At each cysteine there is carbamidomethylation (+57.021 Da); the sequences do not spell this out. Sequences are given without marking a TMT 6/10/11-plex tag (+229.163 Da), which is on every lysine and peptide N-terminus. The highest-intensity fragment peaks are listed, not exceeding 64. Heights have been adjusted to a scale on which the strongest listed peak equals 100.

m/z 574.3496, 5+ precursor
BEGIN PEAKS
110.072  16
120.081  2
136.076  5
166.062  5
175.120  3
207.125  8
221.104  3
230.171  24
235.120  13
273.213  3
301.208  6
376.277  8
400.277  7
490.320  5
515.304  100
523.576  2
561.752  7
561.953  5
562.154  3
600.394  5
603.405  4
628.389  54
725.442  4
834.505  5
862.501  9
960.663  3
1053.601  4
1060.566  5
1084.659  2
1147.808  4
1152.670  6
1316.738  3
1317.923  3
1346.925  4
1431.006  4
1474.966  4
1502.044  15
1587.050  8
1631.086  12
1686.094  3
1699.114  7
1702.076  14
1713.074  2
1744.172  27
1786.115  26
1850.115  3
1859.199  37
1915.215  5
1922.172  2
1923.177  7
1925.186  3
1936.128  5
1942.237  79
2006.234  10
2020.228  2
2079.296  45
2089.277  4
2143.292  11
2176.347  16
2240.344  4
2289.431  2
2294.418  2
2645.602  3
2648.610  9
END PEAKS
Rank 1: AVDIPHM[Oxidation]DIEALKKLNK (almost certain)
Modified residues: oxidation on M7; Molecular formula: C118[13C]16H227N27[15N]4O34S; Monoisotopic mass: 2866.7126 Da; Mass error: -0.3 ppm; Cleavages seen: 16 of 16; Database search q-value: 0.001; Species: Homo sapiens; Observed mass: 2866.712 Da
Peak identities: H immonium = 110.07, int(PH-CO) = 207.13, whole tag = 230.17, int(PH) = 235.12, a(1) = 273.21, b(1) = 301.21, y(1) = 376.28, b(2) = 400.28, y(2) = 490.32, b(3) = 515.30, a(4) = 600.39, y(3) = 603.41, b(4) = 628.39, b(5) = 725.44, a(6) = 834.51, b(6) = 862.50, y(4) = 960.66, b(8)-CH4SO = 1060.57, y(5) = 1317.92, y(6) = 1431.01, y(7) = 1502.04, y(8) = 1631.09, y(9) = 1744.17, y(10) = 1859.20, y(11)-CH4SO = 1942.24, y(11) = 2006.23, y(12)-CH4SO = 2079.30, y(12) = 2143.29, y(13)-CH4SO = 2176.35, y(13) = 2240.34, y(14)-CH4SO = 2289.43

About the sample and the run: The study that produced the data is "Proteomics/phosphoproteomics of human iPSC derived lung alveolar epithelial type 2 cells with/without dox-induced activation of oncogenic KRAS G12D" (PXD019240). Sample species: Homo sapiens. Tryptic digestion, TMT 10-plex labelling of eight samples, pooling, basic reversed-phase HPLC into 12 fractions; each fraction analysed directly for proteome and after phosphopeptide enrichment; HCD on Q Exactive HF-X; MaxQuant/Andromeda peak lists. Experimental condition: strain: iPSC line with NKX2-1 GFP and SFTPC tdTomato reporters; material: iPSC-derived alveolar epithelial type 2 cells; genotype: doxycycline-inducible KRAS G12D in AAVS1; extract: whole proteome; tmt mix: doxycycline vs vehicle. Cleaved with trypsin. The instrument used was Q Exactive HF-X. The software merged each recognised isotope cluster into one peak at charge 1.